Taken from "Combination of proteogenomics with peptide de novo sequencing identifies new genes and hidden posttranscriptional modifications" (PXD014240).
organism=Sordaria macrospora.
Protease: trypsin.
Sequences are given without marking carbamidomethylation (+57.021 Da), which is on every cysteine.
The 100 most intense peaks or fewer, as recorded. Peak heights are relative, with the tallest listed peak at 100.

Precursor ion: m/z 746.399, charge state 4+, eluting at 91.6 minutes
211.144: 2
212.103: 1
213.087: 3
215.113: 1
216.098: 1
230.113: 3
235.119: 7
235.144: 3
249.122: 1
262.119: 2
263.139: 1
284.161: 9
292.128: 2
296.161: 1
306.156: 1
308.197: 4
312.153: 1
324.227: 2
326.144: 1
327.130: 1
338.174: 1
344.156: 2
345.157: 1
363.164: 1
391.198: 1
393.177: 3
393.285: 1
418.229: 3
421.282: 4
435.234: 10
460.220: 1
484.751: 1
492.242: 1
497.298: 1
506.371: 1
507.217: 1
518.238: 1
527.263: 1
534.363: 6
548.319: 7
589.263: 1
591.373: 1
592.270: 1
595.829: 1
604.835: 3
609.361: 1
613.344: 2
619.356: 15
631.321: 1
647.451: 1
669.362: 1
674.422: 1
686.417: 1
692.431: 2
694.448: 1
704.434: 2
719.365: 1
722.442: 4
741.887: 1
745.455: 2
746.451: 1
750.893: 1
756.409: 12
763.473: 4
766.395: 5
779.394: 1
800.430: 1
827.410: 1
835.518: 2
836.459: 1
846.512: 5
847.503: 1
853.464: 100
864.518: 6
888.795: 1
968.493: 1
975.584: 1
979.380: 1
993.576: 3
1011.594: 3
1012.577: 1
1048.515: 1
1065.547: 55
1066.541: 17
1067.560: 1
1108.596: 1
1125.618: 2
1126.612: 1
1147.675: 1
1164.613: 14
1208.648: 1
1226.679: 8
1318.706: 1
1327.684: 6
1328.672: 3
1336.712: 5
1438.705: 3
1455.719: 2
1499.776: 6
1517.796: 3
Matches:
- STLPPLLLGTATFNTQYVPDPHALPYR, probability 0.90
Calculated monoisotopic mass: 2981.5651 Da | Matched intensity: 74% | Bonds covered: 13 of 26 | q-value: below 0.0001 | Precursor neutral mass: 2981.567 Da
Annotation:
ion	m/z
y3	435.234
y4	548.319
y5	619.356
y6	756.409
y7	853.464
y8	968.493
y8(2+)	484.751
y9	1065.547
y10	1164.613
y11	1327.684
y12	1455.719
b6	609.361
b7	722.442
b8	835.518
y9-NH3	1048.515
y12-NH3	1438.705
y12-H2O(2+)	719.365
y14-NH3(2+)	827.410
b3-H2O	284.161
b7-H2O	704.434
b10-H2O	975.584
b12-H2O	1147.675
a7	694.448
prec-H2O(4+)	741.887
internal-LP	211.144
internal-TQ-H2O	212.103
internal-PD	213.087
internal-NT	216.098
internal-TQ	230.113
internal-PH	235.119
internal-YV-CO	235.144
internal-TF	249.122
internal-FN	262.119
internal-YV	263.139
internal-QY	292.128
internal-PHA	306.156
internal-LPP	308.197
internal-VPD	312.153
internal-PLL	324.227
internal-NTQ-H2O	326.144
internal-NTQ	344.156
internal-TFN-H2O	345.157
internal-TFN	363.164
internal-QYV	391.198
internal-TQY	393.177
internal-LPPL	421.282
internal-TQYV	492.242
internal-NTQY	507.217
internal-PDPHA	518.238
internal-PPLLL	534.363
internal-PDPHAL	631.321